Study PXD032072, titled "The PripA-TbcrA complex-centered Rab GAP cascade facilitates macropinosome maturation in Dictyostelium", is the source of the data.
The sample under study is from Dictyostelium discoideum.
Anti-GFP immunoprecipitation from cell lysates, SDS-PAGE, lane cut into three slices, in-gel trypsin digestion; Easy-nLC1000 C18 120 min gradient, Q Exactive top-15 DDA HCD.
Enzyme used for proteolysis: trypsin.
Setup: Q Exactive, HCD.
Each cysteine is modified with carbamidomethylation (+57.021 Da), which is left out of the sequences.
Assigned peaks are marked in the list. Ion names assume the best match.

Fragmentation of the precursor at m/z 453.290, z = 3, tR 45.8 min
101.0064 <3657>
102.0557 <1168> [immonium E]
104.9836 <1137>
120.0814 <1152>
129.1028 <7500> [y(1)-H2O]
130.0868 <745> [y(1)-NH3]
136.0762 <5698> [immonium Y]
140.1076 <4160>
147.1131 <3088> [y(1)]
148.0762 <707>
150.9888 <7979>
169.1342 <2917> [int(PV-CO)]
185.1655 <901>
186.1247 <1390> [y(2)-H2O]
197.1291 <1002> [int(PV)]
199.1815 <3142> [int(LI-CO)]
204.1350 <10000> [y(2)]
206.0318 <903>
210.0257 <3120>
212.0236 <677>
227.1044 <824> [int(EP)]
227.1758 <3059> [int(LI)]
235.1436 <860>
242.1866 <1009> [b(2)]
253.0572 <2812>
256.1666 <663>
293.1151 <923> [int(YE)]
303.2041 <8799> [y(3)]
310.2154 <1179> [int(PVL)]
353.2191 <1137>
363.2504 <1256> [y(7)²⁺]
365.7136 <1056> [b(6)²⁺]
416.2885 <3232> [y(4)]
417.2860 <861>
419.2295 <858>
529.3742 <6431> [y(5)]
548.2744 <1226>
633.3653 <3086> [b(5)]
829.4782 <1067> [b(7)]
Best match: LKVYEPVLIVGK
Reliability: confident, 99%
Formula: C66H112N14O16
Explained intensity: 68%
Backbone bonds with an ion: 8 of 11